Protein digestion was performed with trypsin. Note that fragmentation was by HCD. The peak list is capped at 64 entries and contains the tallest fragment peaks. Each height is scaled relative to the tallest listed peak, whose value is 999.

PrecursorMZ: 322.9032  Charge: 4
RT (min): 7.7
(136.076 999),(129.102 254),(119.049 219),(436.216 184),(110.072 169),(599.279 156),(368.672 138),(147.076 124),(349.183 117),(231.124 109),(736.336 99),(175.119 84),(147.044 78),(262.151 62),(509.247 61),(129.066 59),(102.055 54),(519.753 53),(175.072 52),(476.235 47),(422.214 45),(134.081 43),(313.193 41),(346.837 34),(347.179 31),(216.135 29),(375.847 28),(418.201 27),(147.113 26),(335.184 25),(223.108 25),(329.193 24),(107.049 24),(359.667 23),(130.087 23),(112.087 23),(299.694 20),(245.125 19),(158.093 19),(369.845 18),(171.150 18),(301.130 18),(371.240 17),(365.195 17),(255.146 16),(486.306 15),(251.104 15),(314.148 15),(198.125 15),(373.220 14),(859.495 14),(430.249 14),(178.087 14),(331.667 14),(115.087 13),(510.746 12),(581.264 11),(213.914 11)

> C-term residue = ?
It is arginine (R).

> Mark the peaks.
- H immonium, 110.072
- R-NH3 immonium, 112.087
- Y immonium, 136.076
- SS-CO internal, 147.076
- y1-NH3, 158.093
- SS internal, 175.072
- y1, 175.119
- SK-H2O internal, 198.125
- SK internal, 216.135
- a2, 223.108
- y2-NH3, 245.125
- b2, 251.104
- y2, 262.151
- HY internal, 301.130
- y9(3+), 346.837
- y3, 349.183
- y6-H2O(2+), 359.667
- y6(2+), 368.672
- y10(3+), 375.847
- y4-H2O, 418.201
- y4, 436.216
- y8(2+), 476.235
- y9-H2O(2+), 510.746
- y9(2+), 519.753
- y5-H2O, 581.264
- y5, 599.279
- y6, 736.336

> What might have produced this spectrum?
YSSSKHYSSSR
Match confidence: secure, 99%
Competing matches: none found

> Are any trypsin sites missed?
Yes, 1: after K5.